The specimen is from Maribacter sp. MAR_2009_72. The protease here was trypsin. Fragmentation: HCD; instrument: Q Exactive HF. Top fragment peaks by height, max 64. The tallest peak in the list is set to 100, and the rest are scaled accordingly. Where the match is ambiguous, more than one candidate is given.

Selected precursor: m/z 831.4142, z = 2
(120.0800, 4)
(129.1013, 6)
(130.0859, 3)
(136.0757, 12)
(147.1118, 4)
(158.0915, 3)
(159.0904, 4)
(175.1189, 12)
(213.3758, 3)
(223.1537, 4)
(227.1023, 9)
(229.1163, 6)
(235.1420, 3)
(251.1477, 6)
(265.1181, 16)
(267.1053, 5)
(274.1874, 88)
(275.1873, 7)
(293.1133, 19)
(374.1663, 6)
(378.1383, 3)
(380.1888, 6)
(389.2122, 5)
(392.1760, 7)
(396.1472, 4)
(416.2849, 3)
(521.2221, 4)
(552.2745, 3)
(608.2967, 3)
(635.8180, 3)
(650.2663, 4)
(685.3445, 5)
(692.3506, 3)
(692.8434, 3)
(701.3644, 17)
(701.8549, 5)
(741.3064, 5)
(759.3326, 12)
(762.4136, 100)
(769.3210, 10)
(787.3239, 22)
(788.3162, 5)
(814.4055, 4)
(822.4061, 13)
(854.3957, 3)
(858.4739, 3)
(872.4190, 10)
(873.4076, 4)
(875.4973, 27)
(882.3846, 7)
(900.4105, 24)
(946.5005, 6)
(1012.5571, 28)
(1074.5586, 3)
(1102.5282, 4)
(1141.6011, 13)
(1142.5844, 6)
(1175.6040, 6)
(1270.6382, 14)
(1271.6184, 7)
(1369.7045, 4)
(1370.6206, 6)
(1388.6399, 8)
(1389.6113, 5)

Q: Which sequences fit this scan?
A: EYVEEHLPIYDVR (0.99)

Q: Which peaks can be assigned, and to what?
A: 136.0757 is imm. Y, 158.0915 is y1-NH3, 175.1189 is y1, 223.1537 is HL-CO internal, 229.1163 is VE internal, 251.1477 is HL internal, 265.1181 is a2, 274.1874 is y2, 293.1133 is b2, 374.1663 is b3-H2O, 389.2122 is y3, 392.1760 is b3, 521.2221 is b4, 552.2745 is y4, 635.8180 is y10²⁺, 650.2663 is b5, 759.3326 is a6, 762.4136 is y6, 769.3210 is b6-H2O, 787.3239 is b6, 822.4061 is precursor-H2O²⁺, 858.4739 is y7-NH3, 872.4190 is a7, 875.4973 is y7, 900.4105 is b7, 1012.5571 is y8, 1141.6011 is y9, 1270.6382 is y10, 1369.7045 is y11, 1370.6206 is b11-H2O, 1388.6399 is b11

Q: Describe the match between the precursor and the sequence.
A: Compared with the calculated m/z (831.4121), the error amounts to +2.5 ppm.